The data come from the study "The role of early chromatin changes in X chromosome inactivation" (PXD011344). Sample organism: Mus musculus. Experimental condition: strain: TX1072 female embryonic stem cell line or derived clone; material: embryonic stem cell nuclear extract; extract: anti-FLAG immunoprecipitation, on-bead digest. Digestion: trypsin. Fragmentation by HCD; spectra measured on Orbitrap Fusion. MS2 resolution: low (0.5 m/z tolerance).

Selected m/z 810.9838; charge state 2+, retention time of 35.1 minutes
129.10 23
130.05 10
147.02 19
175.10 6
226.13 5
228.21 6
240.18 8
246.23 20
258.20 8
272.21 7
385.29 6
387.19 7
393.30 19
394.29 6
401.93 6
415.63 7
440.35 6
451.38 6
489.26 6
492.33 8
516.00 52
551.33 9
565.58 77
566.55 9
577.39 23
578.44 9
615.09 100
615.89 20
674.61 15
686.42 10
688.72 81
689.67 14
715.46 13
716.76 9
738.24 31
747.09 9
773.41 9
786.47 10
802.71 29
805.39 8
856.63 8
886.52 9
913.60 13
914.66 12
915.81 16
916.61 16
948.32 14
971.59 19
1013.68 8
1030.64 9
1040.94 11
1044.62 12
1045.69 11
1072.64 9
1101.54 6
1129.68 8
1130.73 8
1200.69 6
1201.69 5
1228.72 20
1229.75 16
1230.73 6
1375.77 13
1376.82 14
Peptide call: ARLVHPGVAEVVFVK 0.99
Modifications: none | Elemental formula: C76H125N21O18 | Bonds covered: 8 of 14 | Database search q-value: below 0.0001 | Residues the ladder does not order: A1-V4, P6-A9
Annotation:
y1	147.02
y2	246.23
y3	393.30
y4	492.33
y10	1044.62
b4	440.35
b5	577.39
b9++	451.38
b10	1030.64
b10++	516.00
b11	1129.68
b11++	565.58
b12	1228.72
b12++	615.09
b13	1375.77
b14++	738.24
y1-H2O	129.10
y7-H2O	773.41
y7-H2O++	387.19
y13-NH3	1376.82
b10-NH3	1013.68
a12	1200.69
b13++ or y13-H2O++	688.72
y3 isotope	394.29
b5 isotope	578.44
b12 isotope	1229.75